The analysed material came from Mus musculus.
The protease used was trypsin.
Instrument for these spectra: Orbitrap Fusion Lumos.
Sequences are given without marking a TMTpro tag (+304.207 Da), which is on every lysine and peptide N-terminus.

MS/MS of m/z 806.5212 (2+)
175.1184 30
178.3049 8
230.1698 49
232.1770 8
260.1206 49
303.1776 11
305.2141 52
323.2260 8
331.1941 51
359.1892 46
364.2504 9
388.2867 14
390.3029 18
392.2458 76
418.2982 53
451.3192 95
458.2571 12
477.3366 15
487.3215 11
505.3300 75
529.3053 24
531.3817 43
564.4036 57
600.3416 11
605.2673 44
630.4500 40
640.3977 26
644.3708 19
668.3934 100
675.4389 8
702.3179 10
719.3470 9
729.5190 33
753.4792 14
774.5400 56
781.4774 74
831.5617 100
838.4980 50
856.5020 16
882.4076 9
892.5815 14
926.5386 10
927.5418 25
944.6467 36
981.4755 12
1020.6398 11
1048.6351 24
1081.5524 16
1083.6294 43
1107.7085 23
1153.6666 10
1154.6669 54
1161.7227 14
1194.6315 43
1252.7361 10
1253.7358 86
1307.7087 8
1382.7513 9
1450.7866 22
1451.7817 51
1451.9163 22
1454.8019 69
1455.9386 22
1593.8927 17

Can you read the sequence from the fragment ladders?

The precursor, m/z 806.5212 with charge state 2+, has neutral mass 1611.028 Da.

Reading from the C-terminal end, the y series starts at water plus a proton (19.018):
y1 451.3192: +432.3014 = K(+304.21)
y2 564.4036: +113.0844 = L/I
y4 774.5400: +210.1364 = possibly L/I + P (order not shown)
y5 831.5617: +57.0217 = G
y6 944.6467: +113.0850 = L/I
y7 1107.7085: +163.0618 = Y
Step from the final y ion to the whole peptide (MH+): 504.33 = possibly L/I + S, or T + V, after taking off the terminal +304.21 (order not shown)

Take a proton (1.007) as the start and read the b series from the N-terminus:
b1 392.2458: +391.2385 = S with the terminal +304.21
b2 505.3300: +113.0842 = L/I
b3 668.3934: +163.0634 = Y
b4 781.4774: +113.0840 = L/I
b5 838.4980: +57.0206 = G
b7 1048.6351: +210.1371 = possibly L/I + P (order not shown)
b8 1161.7227: +113.0876 = L/I
From the last b ion up to MH+ less water: 432.30 = K(+304.21)

Sequence with mass gaps: SLYLG(210.1371 Da)LK. Leu and Ile weigh the same, so both are written L.

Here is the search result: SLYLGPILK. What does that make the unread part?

The gap of 210.1371 is PI, calculated 210.137.
Its calculated mass is 1611.026 Da, and the precursor gives 1611.028.

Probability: 0.99
Matched peaks:
- y(1)+, 451.3192
- y(2)+, 564.4036
- y(4)+, 774.5400
- y(5)+, 831.5617
- y(6)+, 944.6467
- y(7)+, 1107.7085
- b(1)+, 392.2458
- b(2)+, 505.3300
- b(3)+, 668.3934
- b(4)+, 781.4774
- b(5)+, 838.4980
- b(7)+, 1048.6351
- b(8)+, 1161.7227
- b(2)-H2O+, 487.3215
- a(1)+, 364.2504
- a(2)+, 477.3366
- a(3)+, 640.3977
- a(4)+, 753.4792
- a(7)+, 1020.6398
- cleaved tag, 305.2141